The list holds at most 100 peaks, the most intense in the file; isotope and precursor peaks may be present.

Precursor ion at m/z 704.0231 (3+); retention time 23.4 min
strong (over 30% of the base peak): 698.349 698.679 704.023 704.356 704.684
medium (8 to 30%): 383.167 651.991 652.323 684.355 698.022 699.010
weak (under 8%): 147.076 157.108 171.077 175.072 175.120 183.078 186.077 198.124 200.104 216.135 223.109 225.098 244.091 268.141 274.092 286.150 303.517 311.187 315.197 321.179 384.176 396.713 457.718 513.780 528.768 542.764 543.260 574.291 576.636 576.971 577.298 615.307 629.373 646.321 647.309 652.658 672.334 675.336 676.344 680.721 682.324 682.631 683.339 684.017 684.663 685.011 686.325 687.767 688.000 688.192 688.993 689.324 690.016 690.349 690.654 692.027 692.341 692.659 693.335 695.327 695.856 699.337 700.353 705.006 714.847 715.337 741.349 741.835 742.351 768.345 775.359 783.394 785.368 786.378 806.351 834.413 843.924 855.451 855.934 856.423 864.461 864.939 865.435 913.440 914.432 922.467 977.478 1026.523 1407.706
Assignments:
704.356: p+++ M+1
704.023: p+++
698.349: p-NH3+++
698.679: p-NH3+++ M+1
698.022: p-H2O+++
699.010: p-NH3+++ M+2
383.167: b(3)
542.764: b(9)++
741.349: b(14)++
864.461: y(16)++
855.934: y(16)-NH3++
855.451: y(16)-H2O++
543.260: b(9)++ M+1
268.141: b(2)
1026.523: y(10)
629.373: y(5)
646.321: b(12)-H2O++
913.440: y(17)-NH3++
768.345: b(15)-NH3++
396.713: b(7)++
576.636: y(16)+++
576.971: y(16)+++ M+1
315.197: y(5)++
513.780: y(10)++
175.120: y(1)
157.108: y(1)-H2O
Hits: {"[Gln->pyro-Glu]-QRDPVGRYEPAGGDANRLR": "90%"}
Mods: cyclisation to pyroglutamate on the N-terminus | Molecular formula: C88H140N32O29 | Theoretical neutral mass: 2109.0464 Da | Share of listed intensity explained: 60% | Protein: Latent-transforming growth factor beta-binding protein 2 (LTBP2, Q14767) | Protein positions: 36-54 | Precursor neutral mass: 2109.047 Da | Order taken from the database: Q1-R2, P4-R7, Y8-E9, P10-D14, A15-L18

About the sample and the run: Sample origin: Homo sapiens. Digestion enzyme: none used. The data come from Q Exactive HF.